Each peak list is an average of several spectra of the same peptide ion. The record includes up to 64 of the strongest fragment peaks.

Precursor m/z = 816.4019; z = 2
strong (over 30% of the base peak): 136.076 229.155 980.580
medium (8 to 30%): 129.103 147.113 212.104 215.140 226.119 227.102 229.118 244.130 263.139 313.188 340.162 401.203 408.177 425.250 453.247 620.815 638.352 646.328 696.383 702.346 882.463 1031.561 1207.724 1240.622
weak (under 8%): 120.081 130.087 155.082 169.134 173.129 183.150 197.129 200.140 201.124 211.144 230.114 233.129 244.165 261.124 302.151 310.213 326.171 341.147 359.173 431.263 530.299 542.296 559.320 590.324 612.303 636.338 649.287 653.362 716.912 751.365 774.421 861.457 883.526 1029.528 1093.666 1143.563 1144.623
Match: LDYPNFWHQGNLK
Assignment confidence: 99%
Modified residues: none | Matched intensity: 26% | Cleavages seen: 9 of 12 | Protein match: ATP-dependent RNA helicase HrpA (hrpA, P43329) | Order not fixed by the main ion series: L1-D2, G10-L12
Peak assignments: immonium F = 120.081; y1-H2O = 129.103; y1-NH3 = 130.087; immonium Y = 136.076; y1 = 147.113; a2 = 201.124; b2 = 229.118; internal PNF = 359.173; y4 = 431.263; y5-NH3 = 542.296; y5 = 559.320; y10-NH3^2+ = 612.303; y10^2+ = 620.815; y6 = 696.383; y11^2+ = 702.346; y7 = 882.463; y8 = 1029.528; y9 = 1143.563; y10 = 1240.622

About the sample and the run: Species: Escherichia coli. MS/MS fragmentation: HCD.